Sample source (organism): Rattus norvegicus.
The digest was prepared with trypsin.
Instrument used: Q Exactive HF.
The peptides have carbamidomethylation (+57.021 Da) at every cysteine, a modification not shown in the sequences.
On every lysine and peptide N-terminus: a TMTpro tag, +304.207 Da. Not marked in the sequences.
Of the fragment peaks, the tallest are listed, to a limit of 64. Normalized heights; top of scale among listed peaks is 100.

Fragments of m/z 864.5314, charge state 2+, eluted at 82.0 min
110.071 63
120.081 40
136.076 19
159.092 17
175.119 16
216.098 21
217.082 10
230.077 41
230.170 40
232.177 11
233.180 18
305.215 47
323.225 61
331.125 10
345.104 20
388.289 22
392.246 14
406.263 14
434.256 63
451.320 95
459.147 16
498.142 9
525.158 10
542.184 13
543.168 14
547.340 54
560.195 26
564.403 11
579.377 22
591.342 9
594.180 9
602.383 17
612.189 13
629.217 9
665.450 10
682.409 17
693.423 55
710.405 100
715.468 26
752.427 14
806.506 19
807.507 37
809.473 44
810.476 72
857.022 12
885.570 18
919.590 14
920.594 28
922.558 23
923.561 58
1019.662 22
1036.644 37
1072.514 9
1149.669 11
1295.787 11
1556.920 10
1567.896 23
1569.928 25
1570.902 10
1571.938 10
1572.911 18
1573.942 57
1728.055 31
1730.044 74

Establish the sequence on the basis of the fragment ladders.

A neutral mass of 1727.048 Da follows from the precursor at m/z 864.5314 with charge 2+.

The y series is read from the C-terminus and starts from water plus a proton (19.018):
y1 451.320: +432.302 = K(+304.21)
y2 579.377: +128.057 = Q
y3 693.423: +114.046 = N
y4 806.506: +113.083 = L/I
y5 919.590: +113.084 = L/I
MH+ exceeds the last y ion by 808.47, corresponding to a stretch of undetermined residues

b series | from N-terminus | start H+ (1.007):
b1 434.256: +433.249 = E with the terminal +304.21
b2 547.340: +113.084 = L/I
b3 710.405: +163.065 = Y
b4 809.473: +99.068 = V
b5 922.558: +113.085 = L/I

Calculated mass 1727.048 Da; matched peptide ELYVILNQK. Telling L from I takes more than these masses.

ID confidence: 0.99
Annotation: 451.320 y1 +K; 579.377 y2 +Q; 693.423 y3 +N; 806.506 y4 +L; 919.590 y5 +I; 434.256 b1 +E; 547.340 b2 +L; 710.405 b3 +Y; 809.473 b4 +V; 922.558 b5 +I; 406.263 a1; 682.409 a3; 1728.055 parent; 136.076 imm(Y); 305.215 intact tag